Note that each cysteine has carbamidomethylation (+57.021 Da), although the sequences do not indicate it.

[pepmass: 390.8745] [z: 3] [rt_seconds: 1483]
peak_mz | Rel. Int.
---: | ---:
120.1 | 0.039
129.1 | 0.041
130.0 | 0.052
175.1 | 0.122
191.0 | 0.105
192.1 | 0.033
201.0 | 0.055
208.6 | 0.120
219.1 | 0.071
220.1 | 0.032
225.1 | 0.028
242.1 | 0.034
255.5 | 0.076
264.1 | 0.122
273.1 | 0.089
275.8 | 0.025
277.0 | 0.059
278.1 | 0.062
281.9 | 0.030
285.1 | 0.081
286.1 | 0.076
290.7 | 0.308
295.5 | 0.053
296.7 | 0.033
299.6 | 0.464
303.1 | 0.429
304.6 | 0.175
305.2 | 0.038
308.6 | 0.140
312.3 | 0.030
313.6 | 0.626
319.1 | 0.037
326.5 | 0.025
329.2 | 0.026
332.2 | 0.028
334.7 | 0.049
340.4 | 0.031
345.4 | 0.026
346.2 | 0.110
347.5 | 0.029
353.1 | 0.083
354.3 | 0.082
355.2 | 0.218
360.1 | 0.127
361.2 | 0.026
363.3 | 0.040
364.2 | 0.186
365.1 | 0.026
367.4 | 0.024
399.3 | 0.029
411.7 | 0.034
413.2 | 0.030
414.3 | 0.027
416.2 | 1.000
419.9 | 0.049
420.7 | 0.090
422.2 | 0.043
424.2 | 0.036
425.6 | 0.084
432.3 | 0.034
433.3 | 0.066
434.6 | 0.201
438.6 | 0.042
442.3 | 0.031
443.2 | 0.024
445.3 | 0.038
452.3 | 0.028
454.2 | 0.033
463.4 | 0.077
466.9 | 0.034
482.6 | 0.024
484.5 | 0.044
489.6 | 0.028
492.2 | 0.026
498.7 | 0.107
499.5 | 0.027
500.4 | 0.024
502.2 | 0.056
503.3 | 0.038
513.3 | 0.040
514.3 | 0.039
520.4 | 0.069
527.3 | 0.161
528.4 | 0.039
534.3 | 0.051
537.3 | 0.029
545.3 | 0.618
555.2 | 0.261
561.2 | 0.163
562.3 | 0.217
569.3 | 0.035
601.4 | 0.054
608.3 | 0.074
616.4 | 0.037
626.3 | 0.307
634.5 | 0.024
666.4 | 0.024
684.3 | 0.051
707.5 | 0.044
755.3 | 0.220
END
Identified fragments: 175.1 (y1+ +R); 416.2 (y3+ +QL); 208.6 (y3++); 545.3 (y4+ +E); 273.1 (y4++); 420.7 (y7++ +VPV); 264.1 (b5++); 626.3 (b6+ +V); 313.6 (b6++); 755.3 (b7+ +E); 498.7 (b9++ +QL); 303.1 (a3+); 527.3 (b5+ or y4-H2O+)
Best match: DSQVPVEQLR, probability 0.75 / DSQVPVELQR, probability 0.20
The order of two neighbouring residues is in doubt.
Measured neutral mass: 1169.602 Da

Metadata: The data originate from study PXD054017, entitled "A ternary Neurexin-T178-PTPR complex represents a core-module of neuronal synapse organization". Organisms in this study: Mus musculus and Rattus norvegicus. Recorded for this sample: material: brain membrane fraction; treatment: affinity purification with anti-TAFA2; method: Orbitrap Elite, CID top10. Digestion protease: trypsin. Which fragmentation method? CID. The fragment scans are low resolution (about ±0.5 m/z).